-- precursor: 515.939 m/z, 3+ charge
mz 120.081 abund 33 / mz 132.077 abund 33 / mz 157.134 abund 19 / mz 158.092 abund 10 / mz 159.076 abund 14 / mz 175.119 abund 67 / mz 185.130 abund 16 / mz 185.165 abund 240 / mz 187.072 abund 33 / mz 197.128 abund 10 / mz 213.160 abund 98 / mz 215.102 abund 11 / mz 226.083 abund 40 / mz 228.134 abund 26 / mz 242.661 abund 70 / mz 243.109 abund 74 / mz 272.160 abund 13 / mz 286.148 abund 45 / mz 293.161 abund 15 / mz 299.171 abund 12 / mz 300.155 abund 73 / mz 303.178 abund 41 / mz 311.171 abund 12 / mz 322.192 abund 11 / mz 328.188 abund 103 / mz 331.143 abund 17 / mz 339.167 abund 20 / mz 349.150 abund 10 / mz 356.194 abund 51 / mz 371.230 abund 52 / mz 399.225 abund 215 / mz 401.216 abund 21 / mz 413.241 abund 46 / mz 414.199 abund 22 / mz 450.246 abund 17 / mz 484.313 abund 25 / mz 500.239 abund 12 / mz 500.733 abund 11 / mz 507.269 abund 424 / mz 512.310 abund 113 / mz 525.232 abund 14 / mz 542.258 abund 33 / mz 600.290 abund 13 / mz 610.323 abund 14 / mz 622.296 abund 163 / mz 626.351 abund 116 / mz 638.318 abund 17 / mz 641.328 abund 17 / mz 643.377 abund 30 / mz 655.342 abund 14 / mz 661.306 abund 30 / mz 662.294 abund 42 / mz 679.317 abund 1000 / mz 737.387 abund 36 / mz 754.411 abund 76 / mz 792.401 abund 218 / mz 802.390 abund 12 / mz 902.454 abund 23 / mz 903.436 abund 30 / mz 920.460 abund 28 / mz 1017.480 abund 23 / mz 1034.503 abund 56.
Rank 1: LVDAINQLGDGFQR, probability 0.99
Modifications: none
Elemental formula: C67H108N20O22
Theoretical neutral mass: 1544.7947 Da
Intensity explained: 88%
Bonds covered: 12 of 13
Neutral mass: 1544.795 Da
Stretches of unproven order: L1-V2
Explained peaks:
- 120.081: F immonium
- 157.134: internal-AI-CO
- 158.092: y1-NH3
- 159.076: internal-DA-CO
- 175.119: y1
- 185.130: internal-AI
- 185.165: a2
- 187.072: internal-DA
- 213.160: b2
- 215.102: internal-VD
- 228.134: internal-IN
- 243.109: internal-NQ
- 286.148: y2-NH3
- 299.171: internal-AIN
- 300.155: internal-DAI
- 303.178: y2
- 328.188: b3
- 356.194: internal-INQ
- 371.230: a4
- 399.225: b4
- 414.199: internal-DAIN
- 450.246: y3
- 484.313: a5
- 507.269: y4
- 512.310: b5
- 622.296: y5
- 626.351: b6
- 661.306: y6-H2O
- 662.294: y6-NH3
- 679.317: y6
- 737.387: b7-NH3
- 754.411: b7
- 792.401: y7
- 902.454: y8-H2O
- 903.436: y8-NH3
- 920.460: y8
- 1017.480: y9-NH3
- 1034.503: y9

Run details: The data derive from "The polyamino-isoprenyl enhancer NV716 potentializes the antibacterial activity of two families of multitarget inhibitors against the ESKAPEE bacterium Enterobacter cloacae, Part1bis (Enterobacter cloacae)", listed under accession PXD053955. Taxonomy: Enterobacter cloacae. Sample conditions: strain: ATCC 23355; material: cell lysate; extract: streptavidin enrichment of click-labelled proteins. Proteins were digested with trypsin. Mass spectrometer used: Q Exactive Plus. These are deconvoluted peaks, so an ion of higher charge, the precursor included, can appear at its 1+ m/z.